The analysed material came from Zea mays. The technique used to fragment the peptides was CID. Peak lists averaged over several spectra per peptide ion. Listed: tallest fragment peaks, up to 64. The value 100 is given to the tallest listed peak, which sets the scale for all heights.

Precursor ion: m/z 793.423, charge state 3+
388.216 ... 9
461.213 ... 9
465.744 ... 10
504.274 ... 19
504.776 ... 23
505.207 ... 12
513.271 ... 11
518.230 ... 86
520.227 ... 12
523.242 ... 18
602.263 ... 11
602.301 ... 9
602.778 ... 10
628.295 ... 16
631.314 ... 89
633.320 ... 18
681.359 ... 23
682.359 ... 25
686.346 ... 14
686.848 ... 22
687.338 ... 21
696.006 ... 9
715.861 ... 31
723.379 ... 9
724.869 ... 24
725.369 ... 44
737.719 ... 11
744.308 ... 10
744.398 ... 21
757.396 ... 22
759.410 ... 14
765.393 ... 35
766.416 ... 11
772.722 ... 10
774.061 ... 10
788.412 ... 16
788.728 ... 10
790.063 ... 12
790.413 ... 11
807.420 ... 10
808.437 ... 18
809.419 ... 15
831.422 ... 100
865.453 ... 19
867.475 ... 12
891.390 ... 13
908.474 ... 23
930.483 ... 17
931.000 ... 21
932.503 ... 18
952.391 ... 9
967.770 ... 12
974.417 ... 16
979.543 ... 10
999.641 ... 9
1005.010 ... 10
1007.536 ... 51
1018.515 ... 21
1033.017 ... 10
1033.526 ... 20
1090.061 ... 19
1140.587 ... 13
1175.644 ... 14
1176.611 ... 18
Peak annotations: 831.422 y(7), 631.314 y(5), 518.230 y(4), 1007.536 b(10), 765.393 b(15)-H2O 2+, 715.861 b(14)-H2O 2+, 724.869 b(14) 2+, 908.474 b(9), 681.359 b(13) 2+, 504.776 b(10) 2+ isotope, 686.848 y(12) 2+ isotope, 687.338 y(12) 2+ 2nd isotope, 744.398 y(6), 931.000 b(18) 2+, 1033.526 y(19) 2+ isotope, 504.274 b(10) 2+, 865.453 b(17)-H2O 2+, 930.483 y(8), 628.295 int PAWSVS, 686.346 y(12) 2+, 1175.644 b(12), 979.543 b(19) 2+, 465.744 y(8) 2+, 1033.017 y(19) 2+, 602.301 y(10) 2+
Peptide: VTLGGETHLVPAWSVSILPNC(+57.02)K (prob. 99%)
Modified residues: carbamidomethylation on C21